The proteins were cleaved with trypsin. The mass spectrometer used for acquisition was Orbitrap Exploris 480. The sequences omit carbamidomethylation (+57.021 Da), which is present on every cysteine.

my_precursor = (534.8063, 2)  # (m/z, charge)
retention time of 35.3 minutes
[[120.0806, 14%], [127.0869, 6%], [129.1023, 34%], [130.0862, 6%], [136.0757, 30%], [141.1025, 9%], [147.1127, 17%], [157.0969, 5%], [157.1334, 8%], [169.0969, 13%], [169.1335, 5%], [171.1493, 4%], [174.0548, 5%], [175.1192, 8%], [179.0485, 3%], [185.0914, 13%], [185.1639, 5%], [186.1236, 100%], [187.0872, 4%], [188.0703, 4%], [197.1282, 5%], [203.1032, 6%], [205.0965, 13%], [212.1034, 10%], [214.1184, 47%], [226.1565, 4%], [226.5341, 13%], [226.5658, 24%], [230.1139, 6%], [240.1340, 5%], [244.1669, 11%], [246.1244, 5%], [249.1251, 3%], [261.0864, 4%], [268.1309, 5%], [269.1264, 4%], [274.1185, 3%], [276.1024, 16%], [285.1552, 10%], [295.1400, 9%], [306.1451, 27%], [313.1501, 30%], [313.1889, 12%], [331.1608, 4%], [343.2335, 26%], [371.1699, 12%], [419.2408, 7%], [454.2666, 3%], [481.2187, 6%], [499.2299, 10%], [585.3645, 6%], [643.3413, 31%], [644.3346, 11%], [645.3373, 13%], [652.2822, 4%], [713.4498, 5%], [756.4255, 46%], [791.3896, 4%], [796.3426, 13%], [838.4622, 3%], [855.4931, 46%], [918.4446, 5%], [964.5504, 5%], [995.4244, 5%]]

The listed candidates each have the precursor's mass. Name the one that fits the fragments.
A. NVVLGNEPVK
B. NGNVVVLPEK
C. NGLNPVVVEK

A
In terms of matched b and y ions, the counts are 7 for A, 2 for B and 2 for C.

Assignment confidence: confident, 99%
Fragment ions: 129.1023 = y1-H2O; 130.0862 = y1-NH3; 147.1127 = y1; 169.1335 = PV-CO internal; 186.1236 = a2; 197.1282 = PV internal; 214.1184 = b2; 285.1552 = LGN internal; 313.1889 = b3; 343.2335 = y3; 419.2408 = y8-H2O²⁺; 454.2666 = y4-H2O; 643.3413 = y6; 756.4255 = y7; 838.4622 = y8-NH3; 855.4931 = y8